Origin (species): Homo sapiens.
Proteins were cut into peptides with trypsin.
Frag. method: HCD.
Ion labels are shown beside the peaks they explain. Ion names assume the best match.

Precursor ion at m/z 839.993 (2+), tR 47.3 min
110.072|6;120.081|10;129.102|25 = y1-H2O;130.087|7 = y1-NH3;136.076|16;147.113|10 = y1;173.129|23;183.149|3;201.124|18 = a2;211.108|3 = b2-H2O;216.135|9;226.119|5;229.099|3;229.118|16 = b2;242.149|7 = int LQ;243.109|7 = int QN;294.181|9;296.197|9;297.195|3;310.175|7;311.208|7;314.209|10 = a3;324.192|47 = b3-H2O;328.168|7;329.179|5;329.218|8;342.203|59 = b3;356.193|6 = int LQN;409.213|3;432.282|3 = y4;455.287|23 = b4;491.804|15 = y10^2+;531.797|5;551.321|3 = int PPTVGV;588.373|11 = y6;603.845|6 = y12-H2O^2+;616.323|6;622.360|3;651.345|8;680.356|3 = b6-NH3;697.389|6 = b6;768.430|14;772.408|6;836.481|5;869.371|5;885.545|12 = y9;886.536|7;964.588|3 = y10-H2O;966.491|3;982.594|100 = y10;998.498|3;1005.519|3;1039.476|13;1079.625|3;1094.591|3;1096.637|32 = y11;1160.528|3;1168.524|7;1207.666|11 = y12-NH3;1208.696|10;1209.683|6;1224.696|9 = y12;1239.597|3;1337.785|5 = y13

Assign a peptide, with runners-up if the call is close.
[+42.0106]-VSLLQNPPTVGVATLK
Confidence in the match: 0.99

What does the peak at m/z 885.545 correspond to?
The signal at m/z 885.545 is annotated y9: the last 9 residues (PTVGVATLK), charge 1+.